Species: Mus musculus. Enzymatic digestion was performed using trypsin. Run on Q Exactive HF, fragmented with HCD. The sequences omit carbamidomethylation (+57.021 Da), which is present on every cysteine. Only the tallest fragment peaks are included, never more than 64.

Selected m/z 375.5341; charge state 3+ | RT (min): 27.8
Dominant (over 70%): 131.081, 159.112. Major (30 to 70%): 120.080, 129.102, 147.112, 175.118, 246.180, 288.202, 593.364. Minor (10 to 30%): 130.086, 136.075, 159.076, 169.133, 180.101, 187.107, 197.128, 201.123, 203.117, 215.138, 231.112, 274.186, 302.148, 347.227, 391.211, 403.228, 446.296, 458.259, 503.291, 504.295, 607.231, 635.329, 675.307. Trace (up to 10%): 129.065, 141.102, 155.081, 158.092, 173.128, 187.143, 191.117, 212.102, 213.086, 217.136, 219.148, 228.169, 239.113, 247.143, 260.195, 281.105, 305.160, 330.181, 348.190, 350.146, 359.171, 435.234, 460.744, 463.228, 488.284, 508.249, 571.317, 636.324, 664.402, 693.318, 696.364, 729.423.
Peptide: SVELTHPDVK, very high
Mods: none; Calculated monoisotopic mass: 1123.5873 Da; Error: -6.1 ppm; Backbone bonds with an ion: 5 of 9; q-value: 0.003; Observed mass: 1123.580 Da; Termini: one end was not made by the enzyme
Peak identities: y1 +K (147.112) | y2 +V (246.180) | y4 +PD (458.259) | y6 +TH (696.364) | b2 +SV (187.107) | y1-H2O (129.102) | y1-NH3 (130.086) | y2-H2O (228.169) | y8-H2O^2+ (460.744) | a2 (159.112) | internal HPD (350.146)